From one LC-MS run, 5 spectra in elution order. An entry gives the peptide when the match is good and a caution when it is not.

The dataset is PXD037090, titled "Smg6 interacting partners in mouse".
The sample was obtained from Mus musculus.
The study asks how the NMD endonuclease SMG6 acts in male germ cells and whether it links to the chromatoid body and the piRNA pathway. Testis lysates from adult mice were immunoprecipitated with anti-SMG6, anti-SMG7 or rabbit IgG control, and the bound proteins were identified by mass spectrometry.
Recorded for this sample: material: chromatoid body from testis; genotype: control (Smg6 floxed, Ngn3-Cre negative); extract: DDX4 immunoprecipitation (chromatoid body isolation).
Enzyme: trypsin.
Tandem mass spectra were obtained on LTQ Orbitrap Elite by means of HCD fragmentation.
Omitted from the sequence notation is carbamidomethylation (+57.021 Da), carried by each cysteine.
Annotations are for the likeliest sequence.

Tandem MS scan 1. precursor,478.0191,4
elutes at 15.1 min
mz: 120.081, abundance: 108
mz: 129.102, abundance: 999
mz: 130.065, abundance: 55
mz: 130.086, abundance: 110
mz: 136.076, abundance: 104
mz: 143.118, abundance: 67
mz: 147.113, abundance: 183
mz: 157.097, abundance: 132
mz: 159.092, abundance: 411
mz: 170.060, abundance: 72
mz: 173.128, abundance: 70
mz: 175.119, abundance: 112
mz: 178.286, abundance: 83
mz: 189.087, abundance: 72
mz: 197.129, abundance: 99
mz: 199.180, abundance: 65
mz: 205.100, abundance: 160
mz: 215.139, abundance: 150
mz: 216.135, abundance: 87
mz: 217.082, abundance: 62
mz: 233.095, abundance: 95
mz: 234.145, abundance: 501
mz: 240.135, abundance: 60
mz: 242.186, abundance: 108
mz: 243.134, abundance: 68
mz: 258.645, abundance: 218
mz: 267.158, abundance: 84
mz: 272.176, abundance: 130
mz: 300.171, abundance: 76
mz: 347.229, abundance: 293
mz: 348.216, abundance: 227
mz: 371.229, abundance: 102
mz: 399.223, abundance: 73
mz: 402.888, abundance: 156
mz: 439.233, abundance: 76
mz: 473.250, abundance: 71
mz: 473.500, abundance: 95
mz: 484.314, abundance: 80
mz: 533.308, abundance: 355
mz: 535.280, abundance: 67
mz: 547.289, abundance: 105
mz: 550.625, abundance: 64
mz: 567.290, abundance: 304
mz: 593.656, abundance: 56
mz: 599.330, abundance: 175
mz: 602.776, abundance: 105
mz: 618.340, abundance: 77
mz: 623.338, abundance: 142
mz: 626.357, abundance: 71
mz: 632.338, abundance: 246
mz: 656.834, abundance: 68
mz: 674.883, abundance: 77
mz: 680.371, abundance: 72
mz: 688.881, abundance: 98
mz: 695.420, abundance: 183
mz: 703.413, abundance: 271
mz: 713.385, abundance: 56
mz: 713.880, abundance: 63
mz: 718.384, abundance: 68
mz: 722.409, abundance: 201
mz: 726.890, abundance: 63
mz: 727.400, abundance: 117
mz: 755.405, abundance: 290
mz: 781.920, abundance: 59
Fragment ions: y1-H2O+ at 129.10, y2+ at 234.15, immonium W at 159.09, y4+ at 533.31, y3+ at 347.23, y6+ at 703.41, b11++ at 632.34, y4-NH3++ at 258.65, y1+ at 147.11, b10+++ at 402.89, int. EI-CO at 215.14, b11-H2O++ at 623.34, int. IW-CO at 272.18, y1-NH3+ at 130.09, b2+ at 242.19, b3+ at 371.23, b12++ at 688.88, y2-H2O+ at 216.14, y4++ at 267.16, b4+ at 484.31, int. IW at 300.17, b12-NH3++ at 680.37, y11++ at 656.83, int. EI at 243.13, y9++ at 535.28, y12++ isotope at 713.88, b13++ at 781.92, y12++ at 713.39
Best hit: IKEILDKHNN(+0.98)GIWISK
Confidence: leaning, 80%
Close rivals: IKEILDKHN(+0.98)NGIWISK (doubtful, 15%)

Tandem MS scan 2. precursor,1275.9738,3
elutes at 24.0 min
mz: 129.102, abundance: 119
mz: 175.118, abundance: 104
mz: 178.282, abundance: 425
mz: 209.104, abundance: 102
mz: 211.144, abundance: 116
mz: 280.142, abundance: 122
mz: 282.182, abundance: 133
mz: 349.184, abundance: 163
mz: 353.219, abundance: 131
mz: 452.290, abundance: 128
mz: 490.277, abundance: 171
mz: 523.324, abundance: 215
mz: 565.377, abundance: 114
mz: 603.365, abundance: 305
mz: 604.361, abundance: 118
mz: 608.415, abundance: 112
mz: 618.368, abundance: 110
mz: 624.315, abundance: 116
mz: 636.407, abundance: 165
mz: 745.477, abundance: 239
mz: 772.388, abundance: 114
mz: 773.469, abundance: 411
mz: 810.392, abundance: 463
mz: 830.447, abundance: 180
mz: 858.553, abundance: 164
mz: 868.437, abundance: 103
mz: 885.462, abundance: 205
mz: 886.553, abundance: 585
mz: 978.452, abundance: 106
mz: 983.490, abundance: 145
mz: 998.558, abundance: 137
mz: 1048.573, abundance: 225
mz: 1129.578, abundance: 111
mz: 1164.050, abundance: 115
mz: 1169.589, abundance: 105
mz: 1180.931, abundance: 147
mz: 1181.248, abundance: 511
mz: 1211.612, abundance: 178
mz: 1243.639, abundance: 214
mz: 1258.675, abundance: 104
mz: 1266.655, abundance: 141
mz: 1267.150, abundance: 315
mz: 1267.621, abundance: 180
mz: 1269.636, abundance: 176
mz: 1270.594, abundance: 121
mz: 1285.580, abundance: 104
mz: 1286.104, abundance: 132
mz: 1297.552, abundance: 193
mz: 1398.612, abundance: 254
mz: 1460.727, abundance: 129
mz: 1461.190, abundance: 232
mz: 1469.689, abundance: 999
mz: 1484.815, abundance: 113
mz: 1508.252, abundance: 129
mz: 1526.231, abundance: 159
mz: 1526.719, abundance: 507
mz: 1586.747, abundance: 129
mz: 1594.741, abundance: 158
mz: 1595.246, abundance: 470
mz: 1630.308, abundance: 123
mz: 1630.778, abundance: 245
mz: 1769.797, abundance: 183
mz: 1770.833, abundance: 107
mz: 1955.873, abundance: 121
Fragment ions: y29++ at 1469.69, b9+ at 886.55, y13+ at 1526.72, y31++ isotope at 1595.25, y6+ at 810.39, b8+ at 773.47, int. PLAAHL at 603.37, y12+ at 1398.61, a8+ at 745.48, y29-NH3++ at 1461.19, y11+ at 1297.55, y16+ at 1769.80, parent-NH3+++ at 1269.64, int. PLAAH at 490.28, b7+ at 636.41, a9+ at 858.55, y3+ at 349.18, y30++ at 1526.23, y31++ at 1594.74, int. PLA at 282.18, int. PLAA at 353.22, int. AAH at 280.14, y18+ at 1955.87, int. LP at 211.14, y5+ at 624.32, y22++ at 1164.05, b6+ at 565.38, a7+ at 608.42, y35++ at 1770.83, y18++ at 978.45, y1+ at 175.12, y25++ at 1285.58, int. AH at 209.10
Best hit: LGLPLAAHLPASLGGEGAKDSVGGEKTSGNNDWFQSSR at M+2
Confidence: fairly confident, 90%
Close rivals: nothing close

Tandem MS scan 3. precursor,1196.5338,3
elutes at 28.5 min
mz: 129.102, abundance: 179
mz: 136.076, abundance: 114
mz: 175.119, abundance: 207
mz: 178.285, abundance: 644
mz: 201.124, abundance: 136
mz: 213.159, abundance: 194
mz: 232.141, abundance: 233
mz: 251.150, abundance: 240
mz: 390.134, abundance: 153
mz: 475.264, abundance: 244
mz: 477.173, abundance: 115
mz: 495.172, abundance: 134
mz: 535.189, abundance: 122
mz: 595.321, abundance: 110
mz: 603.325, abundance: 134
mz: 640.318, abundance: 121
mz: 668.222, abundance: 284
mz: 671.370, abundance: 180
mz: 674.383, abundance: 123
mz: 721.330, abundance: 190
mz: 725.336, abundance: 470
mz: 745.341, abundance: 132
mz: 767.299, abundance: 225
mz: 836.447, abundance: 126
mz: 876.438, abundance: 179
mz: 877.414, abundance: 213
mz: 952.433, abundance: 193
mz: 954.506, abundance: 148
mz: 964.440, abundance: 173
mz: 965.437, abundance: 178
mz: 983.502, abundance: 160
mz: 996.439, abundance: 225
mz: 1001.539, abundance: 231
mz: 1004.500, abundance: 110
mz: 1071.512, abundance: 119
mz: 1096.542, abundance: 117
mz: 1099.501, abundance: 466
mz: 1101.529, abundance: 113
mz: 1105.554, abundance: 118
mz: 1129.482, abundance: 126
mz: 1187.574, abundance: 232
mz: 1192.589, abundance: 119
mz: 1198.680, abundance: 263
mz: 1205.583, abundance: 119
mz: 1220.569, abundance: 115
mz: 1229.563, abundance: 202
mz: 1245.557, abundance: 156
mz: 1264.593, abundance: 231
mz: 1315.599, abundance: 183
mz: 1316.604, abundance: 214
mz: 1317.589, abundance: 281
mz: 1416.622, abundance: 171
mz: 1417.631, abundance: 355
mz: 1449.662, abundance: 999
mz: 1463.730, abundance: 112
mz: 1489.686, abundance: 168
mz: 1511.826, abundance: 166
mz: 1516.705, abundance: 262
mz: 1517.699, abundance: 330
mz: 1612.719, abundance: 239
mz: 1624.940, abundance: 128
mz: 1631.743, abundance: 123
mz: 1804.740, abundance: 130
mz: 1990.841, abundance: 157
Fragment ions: y13+ at 1449.66, y13++ at 725.34, b10+ at 1099.50, y5+ at 475.26, b2+ at 251.15, y14+ at 1612.72, y2+ at 232.14, y1+ at 175.12, b9+ at 952.43, y8+ at 876.44, y6+ at 603.33, a10+ at 1071.51, y11+ at 1192.59, y10+ at 1105.55, immonium Y at 136.08, y9+ at 1004.50
Best hit: HLSS(+79.97)PPGPVFPFNFQNEYPCSTQCLQSGVGR
Confidence: leaning, 65%
Close rivals: HLS(+79.97)SPPGPVFPFNFQNEYPCSTQCLQSGVGR (doubtful, 20%)

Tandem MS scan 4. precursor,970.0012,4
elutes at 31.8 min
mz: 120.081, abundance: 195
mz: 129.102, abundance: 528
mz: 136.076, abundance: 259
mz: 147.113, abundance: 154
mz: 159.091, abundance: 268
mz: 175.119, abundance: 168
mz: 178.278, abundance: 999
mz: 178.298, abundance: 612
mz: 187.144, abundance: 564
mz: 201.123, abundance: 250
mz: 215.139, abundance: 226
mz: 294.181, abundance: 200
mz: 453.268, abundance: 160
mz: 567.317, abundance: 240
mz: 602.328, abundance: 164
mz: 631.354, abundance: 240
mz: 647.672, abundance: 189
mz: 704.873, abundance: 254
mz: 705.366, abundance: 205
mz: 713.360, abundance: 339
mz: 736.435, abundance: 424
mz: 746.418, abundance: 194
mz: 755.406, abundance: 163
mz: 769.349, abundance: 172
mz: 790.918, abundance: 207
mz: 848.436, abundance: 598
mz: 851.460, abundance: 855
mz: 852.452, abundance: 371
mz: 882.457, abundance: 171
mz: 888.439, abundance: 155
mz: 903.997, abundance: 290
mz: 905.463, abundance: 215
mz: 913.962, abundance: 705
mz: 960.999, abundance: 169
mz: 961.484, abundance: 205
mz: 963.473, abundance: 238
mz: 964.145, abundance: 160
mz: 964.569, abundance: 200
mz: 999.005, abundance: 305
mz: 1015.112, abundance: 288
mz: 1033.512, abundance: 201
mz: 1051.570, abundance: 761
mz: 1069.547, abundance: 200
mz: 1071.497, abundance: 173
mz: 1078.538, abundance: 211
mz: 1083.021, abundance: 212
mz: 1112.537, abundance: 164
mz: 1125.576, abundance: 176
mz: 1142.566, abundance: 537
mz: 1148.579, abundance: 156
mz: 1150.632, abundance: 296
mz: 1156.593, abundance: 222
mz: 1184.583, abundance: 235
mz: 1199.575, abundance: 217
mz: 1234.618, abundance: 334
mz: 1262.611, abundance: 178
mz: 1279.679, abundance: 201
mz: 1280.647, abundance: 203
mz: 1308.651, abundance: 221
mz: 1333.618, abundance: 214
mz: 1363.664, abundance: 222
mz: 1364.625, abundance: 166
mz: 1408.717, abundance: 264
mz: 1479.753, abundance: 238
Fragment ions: y8+ at 851.46, y10+ at 1051.57, b17++ at 913.96, b16++ at 848.44, a2+ at 187.14, b22++ at 1142.57, y1-H2O+ at 129.10, y7+ at 736.44, y16-H2O++ at 852.45, b24++ at 1234.62, b19++ at 999.01, y11+ at 1150.63, y13+ at 1408.72, b13++ at 704.87, int. SL at 201.12, b11++ at 567.32, b12++ at 631.35, y14+ at 1479.75, b2+ at 215.14, b26++ at 1363.66, b17-NH3++ at 905.46, b15++ at 790.92, b18-H2O++ at 961.48, b20-H2O++ at 1033.51, y12+ at 1279.68, y2+ at 294.18, b21-NH3++ at 1069.55, immonium F at 120.08, b14++ at 755.41, b9++ at 453.27, y22++ at 1148.58, y1+ at 147.11
Best hit: TIGTKPVAHIDQFTADMLGSAELAEEVSLN(+0.98)GSGKLFK at M+1
Confidence: fairly confident, 90%
Close rivals: nothing close

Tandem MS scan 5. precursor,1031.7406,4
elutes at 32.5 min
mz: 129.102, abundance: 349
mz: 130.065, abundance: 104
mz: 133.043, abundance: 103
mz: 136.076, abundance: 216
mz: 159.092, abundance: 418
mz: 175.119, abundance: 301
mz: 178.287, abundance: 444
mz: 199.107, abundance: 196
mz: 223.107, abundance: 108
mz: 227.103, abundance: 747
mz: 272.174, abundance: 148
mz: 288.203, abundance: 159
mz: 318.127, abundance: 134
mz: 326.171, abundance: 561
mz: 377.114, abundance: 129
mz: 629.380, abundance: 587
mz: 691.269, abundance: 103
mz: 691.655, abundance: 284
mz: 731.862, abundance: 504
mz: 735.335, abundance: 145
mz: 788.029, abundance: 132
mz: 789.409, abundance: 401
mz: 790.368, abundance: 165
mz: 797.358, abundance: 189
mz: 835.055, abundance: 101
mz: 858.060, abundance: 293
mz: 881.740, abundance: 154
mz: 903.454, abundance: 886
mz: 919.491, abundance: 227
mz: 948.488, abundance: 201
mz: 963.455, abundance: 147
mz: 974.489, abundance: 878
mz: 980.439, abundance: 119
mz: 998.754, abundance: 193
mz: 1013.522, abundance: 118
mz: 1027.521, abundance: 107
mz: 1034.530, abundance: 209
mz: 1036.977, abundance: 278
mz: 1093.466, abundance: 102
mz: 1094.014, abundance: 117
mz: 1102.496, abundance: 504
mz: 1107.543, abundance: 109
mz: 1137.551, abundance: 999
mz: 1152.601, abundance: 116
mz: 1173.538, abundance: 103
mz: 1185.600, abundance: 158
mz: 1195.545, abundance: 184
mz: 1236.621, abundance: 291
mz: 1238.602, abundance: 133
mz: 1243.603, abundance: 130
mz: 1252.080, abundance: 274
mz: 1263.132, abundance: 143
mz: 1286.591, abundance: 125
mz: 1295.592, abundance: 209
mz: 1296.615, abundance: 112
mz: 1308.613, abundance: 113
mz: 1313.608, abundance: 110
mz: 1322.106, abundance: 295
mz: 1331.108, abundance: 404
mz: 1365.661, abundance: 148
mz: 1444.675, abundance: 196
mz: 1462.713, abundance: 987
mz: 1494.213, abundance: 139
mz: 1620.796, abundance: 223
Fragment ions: y9+ at 1137.55, y12+ at 1462.71, y7+ at 903.45, y8+ at 974.49, int. PE at 227.10, y5+ at 629.38, int. PEV at 326.17, y12++ at 731.86, b19++ at 1102.50, immonium W at 159.09, b23++ at 1331.11, y6+ at 789.41, y1+ at 175.12, b23-H2O++ at 1322.11, y10+ at 1236.62, b18+++ at 691.66, b18++ at 1036.98, b21++ at 1252.08, y14+ at 1620.80, immonium Y at 136.08, b22++ at 1295.59, int. PE-CO at 199.11, b20+++ at 797.36, b20++ at 1195.55, y2+ at 288.20, y11+ at 1365.66, b19+++ at 735.34, y21-H2O++ at 1263.13, int. MW at 318.13, b3+ at 377.11, b22-H2O++ at 1286.59, b17++ at 980.44, b6+ at 691.27, a1+ at 133.04, b21+++ at 835.06
Best hit: CSEEGKVSSEEEKTEHLLMWLSAPEVYANCPMLLR at M+1
Confidence: confident, 99%
Close rivals: nothing close